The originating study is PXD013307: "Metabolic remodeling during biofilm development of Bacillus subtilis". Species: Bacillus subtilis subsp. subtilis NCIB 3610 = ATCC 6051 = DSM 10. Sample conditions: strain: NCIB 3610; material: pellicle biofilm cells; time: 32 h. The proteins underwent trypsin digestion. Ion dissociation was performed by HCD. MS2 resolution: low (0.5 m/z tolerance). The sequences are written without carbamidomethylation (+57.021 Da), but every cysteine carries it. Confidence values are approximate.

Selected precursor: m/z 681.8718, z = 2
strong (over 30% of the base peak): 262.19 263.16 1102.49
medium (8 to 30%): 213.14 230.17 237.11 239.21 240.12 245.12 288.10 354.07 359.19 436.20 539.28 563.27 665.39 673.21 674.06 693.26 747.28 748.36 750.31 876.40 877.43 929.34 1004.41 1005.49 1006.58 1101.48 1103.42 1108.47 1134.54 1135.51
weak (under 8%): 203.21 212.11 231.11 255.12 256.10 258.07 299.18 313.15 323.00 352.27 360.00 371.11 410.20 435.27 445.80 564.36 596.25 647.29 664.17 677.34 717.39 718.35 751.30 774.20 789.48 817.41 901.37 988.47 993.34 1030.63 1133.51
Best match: KTEQEALQFIR
Confidence in the match: high
Also possible: none
PTMs: none; Elemental formula: C60H99N17O19; Theoretical neutral mass: 1361.7303 Da; Share of listed intensity explained: 12%; Taxon: Bacillus subtilis; Observed mass: 1361.729 Da
Assigned peaks: {"b2-H2O": 212.11, "b2-NH3": 213.14, "b2": 230.17, "y2": 288.10, "b3": 359.19, "y3": 435.27, "y4": 563.27, "y6": 747.28, "y7": 876.40, "y8": 1004.41, "y9": 1133.51}